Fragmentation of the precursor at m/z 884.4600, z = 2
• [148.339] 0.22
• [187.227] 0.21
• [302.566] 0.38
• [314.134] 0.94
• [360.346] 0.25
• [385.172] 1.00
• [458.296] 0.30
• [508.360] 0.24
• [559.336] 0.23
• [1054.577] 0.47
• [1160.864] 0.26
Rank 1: [Acetyl]-GDVAVETPANNVTPLTK, probability 0.90
PTMs: acetylation on the N-terminus
Molecular formula: C76H126N20O28
Error: +0.2 ppm
Share of listed intensity explained: 65%
Bonds covered: 5 of 16
Protein match: 26S proteasome regulatory subunit 6B homolog (ASPBRDRAFT_51768, A0A1L9UWL8)
Measured neutral mass: 1766.905 Da
Stretches of unproven order: G1-V3, V5-T7, P8-V12, P14-K17
Assignments: b3 314.134 | b4 385.172 | y4 458.296 | y5 559.336 | y10 1054.577

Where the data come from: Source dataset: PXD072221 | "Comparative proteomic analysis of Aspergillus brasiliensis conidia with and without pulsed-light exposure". Taxon: Aspergillus brasiliensis CBS 101740. The sample: strain: CBS 101740; material: conidia; treatment: pulsed light; dose: 1.24 J/cm2. Proteins were proteolysed with trypsin. The measurements were made on Q Exactive HF.